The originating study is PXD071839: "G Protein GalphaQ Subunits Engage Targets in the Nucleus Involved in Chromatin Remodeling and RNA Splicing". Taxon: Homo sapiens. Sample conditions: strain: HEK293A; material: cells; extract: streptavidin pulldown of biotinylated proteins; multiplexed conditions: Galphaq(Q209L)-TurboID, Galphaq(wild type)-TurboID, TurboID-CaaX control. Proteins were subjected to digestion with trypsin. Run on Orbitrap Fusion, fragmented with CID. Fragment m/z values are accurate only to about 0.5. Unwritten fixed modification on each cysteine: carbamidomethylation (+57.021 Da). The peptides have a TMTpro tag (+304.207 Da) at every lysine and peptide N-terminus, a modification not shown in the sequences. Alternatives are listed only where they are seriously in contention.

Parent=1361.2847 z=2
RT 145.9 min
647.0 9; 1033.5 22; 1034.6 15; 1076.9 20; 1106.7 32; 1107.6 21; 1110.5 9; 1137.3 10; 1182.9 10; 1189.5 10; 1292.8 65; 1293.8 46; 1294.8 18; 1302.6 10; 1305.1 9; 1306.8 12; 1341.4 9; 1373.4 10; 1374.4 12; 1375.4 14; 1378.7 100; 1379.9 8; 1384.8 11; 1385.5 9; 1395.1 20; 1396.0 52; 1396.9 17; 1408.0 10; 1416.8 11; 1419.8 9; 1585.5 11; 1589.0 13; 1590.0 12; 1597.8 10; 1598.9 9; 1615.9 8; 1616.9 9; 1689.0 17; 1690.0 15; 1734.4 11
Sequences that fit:
1. LWVGTGN(+0.98)GVIISIPLTETNK: 85%
Mods: deamidation on N7
Error: -2.2 ppm
Intensity explained: 26%
Bond coverage: 5 of 19
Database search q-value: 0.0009
From protein: C-Jun-amino-terminal kinase-interacting protein 4 (SPAG9, O60271)
Location: 1158-1177
Matched peaks:
b7 1033.5
b7+i 1034.6
y7 1106.7
y7+i 1107.6
b9 1189.5
b10 1302.6
y9 1306.8
y10 1419.8
b13-H2O 1597.8
b13 1615.9
b13+i 1616.9
y13 1689.0
y13+i 1690.0